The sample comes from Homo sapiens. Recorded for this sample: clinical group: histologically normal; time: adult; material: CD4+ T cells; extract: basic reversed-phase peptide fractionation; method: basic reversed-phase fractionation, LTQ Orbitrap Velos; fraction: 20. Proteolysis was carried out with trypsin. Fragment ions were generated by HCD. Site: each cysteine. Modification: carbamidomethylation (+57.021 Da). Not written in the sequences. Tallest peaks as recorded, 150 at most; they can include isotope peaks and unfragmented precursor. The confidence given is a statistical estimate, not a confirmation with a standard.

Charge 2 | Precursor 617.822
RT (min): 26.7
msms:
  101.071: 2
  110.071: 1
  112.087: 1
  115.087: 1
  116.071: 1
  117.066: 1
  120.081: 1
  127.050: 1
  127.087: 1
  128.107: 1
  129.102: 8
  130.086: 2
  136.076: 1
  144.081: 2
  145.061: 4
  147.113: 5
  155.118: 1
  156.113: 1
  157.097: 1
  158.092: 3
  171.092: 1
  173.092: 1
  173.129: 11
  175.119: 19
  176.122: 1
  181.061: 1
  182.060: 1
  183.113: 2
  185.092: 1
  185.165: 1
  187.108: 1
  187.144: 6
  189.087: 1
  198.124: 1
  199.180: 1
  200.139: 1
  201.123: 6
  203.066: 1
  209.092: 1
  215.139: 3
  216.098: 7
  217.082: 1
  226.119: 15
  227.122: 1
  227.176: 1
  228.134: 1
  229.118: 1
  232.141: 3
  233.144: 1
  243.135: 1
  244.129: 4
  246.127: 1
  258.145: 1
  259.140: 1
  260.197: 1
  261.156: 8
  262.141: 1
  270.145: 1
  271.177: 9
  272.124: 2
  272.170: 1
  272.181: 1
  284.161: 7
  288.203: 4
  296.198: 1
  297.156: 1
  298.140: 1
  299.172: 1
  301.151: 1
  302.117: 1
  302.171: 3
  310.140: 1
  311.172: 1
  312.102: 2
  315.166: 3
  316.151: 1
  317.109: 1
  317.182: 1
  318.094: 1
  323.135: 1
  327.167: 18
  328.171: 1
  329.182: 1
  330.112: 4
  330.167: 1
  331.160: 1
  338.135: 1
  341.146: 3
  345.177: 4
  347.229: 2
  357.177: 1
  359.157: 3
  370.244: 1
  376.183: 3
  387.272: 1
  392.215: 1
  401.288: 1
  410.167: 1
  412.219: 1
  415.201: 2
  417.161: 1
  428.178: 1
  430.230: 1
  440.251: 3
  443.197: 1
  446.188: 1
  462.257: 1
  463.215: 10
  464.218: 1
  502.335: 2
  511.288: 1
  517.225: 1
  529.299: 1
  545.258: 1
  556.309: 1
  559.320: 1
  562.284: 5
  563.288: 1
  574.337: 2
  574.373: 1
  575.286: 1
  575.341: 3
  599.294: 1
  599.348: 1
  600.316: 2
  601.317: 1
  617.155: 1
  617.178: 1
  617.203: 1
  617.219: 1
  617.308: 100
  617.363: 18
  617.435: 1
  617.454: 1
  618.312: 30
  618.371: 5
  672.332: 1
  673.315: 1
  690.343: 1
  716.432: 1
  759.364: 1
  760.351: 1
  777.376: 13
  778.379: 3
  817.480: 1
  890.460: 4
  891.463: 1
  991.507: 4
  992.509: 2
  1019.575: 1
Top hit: [Carbamyl]-TVTISQVSDNK
Assignment confidence: near certain, 99%
Explained intensity: 41%
Cleavages seen: 10 of 10
Species: Homo sapiens
Order taken from the database: none
Matched peaks: 101.071 is Imm-Q | 117.066 is a1+ | 129.102 is y1-H2O+ | 130.086 is y1-NH3+ | 145.061 is b1+ | 147.113 is y1+ | 173.129 is VT-CO internal | 183.113 is VT-H2O internal | 187.108 is VS internal | 187.144 is TI-CO internal | 200.139 is QV-CO internal | 201.123 is VT internal | 203.066 is SD internal | 215.139 is TI internal | 216.098 is SQ internal | 226.119 is b2-H2O+ | 227.122 is b2-H2O+ M+1 | 228.134 is QV internal | 244.129 is b2+ | 261.156 is y2+ | 284.161 is TIS-H2O internal | 297.156 is SQV-H2O internal | 302.171 is TIS internal | 311.172 is ISQ-H2O internal | 315.166 is SQV internal | 317.109 is SDN internal | 317.182 is a3+ | 327.167 is b3-H2O+ | 328.171 is b3-H2O+ M+1 | 329.182 is ISQ internal | 345.177 is b3+ | 359.157 is y3-NH3+ | 376.183 is y3+ | 430.230 is TISQ internal | 440.251 is b4-H2O+ | 446.188 is y4-NH3+ | 463.215 is y4+ | 464.218 is y4+ M+1 | 545.258 is y5-NH3+ | 562.284 is y5+ | 563.288 is y5+ M+1 | 672.332 is y6-H2O+ | 673.315 is y6-NH3+ | 690.343 is y6+ | 759.364 is y7-H2O+ | 760.351 is y7-NH3+ | 777.376 is y7+ | 778.379 is y7+ M+1 | 890.460 is y8+ | 891.463 is y8+ M+1 | 991.507 is y9+ | 992.509 is y9+ M+1